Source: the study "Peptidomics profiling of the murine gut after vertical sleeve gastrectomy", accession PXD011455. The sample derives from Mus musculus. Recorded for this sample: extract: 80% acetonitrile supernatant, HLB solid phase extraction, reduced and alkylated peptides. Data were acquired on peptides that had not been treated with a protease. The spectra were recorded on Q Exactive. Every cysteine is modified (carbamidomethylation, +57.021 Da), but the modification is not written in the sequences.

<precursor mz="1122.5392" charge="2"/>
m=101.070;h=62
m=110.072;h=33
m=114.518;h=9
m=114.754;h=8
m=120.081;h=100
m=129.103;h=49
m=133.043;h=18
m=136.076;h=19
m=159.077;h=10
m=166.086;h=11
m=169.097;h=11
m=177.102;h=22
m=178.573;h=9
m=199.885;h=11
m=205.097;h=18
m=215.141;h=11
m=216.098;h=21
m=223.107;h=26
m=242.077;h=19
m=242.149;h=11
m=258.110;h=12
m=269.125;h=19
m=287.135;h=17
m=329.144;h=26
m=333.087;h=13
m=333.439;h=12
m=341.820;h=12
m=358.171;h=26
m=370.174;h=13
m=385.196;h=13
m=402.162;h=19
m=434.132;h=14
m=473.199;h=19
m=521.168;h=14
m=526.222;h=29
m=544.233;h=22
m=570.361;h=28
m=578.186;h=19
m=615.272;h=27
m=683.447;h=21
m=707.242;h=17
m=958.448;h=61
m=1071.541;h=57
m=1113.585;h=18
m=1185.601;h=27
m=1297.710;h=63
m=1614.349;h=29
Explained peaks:
166.086  y1+ +F
223.107  y2+ +G
370.174  y3+ +F
159.077  b2+ +AS
287.135  b3+ +Q
358.171  b4+ +A
473.199  b5+ +D
544.233  b6+ +A
615.272  b7+ +A
958.448  b11+
1071.541  b12+ +I
1297.710  b14+ +LI
205.097  y2-H2O+
269.125  b3-H2O+
526.222  b6-H2O+
215.141  internal IT
216.098  internal SQ
258.110  internal ADA
329.144  internal ADAA
333.087  internal GCD
402.162  internal SQAD
434.132  internal TGCD
101.070  Imm-Q
120.081  Imm-F
133.043  Imm-C(cam)
Best hit: ASQADAASGKAILITGCDSGFGF [0.99]
Calculated monoisotopic mass: 2243.0528 Da
Precursor mass error: +4.9 ppm
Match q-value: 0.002